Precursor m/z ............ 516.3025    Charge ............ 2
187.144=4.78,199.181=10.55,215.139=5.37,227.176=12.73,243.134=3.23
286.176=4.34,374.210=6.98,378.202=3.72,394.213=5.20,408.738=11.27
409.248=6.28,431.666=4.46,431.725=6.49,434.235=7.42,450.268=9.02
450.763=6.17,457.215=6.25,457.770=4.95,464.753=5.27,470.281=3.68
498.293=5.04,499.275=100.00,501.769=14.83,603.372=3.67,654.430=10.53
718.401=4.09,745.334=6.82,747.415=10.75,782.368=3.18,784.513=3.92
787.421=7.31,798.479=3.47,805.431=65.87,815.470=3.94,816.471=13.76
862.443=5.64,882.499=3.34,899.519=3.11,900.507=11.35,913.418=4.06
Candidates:
  LLSDTKLEL | secure
Elemental formula: C46H82N10O16; Theoretical neutral mass: 1030.5910 Da; Error: -0.6 ppm; Backbone bonds with an ion: 4 of 8; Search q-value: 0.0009; Protein match: ATP-binding cassette sub-family F member 2 (ABCF2, Q9UG63); Protein positions: 100-108; Order taken from the database: T5-E8
Annotation:
187.144=4.78 ?,199.181=10.55 a2+,215.139=5.37 ?,227.176=12.73 b2+,243.134=3.23 y2-H2O+
286.176=4.34 ?,374.210=6.98 ?,378.202=3.72 ?,394.213=5.20 y7-H2O++,408.738=11.27 ?
409.248=6.28 ?,431.666=4.46 ?,431.725=6.49 ?,434.235=7.42 ?,450.268=9.02 ?
450.763=6.17 ?,457.215=6.25 ?,457.770=4.95 ?,464.753=5.27 ?,470.281=3.68 ?
498.293=5.04 ?,499.275=100.00 ?,501.769=14.83 ?,603.372=3.67 y5+,654.430=10.53 ?
718.401=4.09 y6+,745.334=6.82 ?,747.415=10.75 ?,782.368=3.18 ?,784.513=3.92 ?
787.421=7.31 y7-H2O+,798.479=3.47 ?,805.431=65.87 y7+,815.470=3.94 ?,816.471=13.76 ?
862.443=5.64 ?,882.499=3.34 b8-H2O+,899.519=3.11 ?,900.507=11.35 b8+,913.418=4.06 ?

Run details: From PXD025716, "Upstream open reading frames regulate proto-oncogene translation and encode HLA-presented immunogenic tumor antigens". Taxon: Homo sapiens. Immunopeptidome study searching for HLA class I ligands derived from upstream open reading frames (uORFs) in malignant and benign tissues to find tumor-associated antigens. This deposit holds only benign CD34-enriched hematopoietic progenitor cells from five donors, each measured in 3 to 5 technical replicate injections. Measurement was carried out with no protease digestion. Tandem mass spectra were obtained by CID.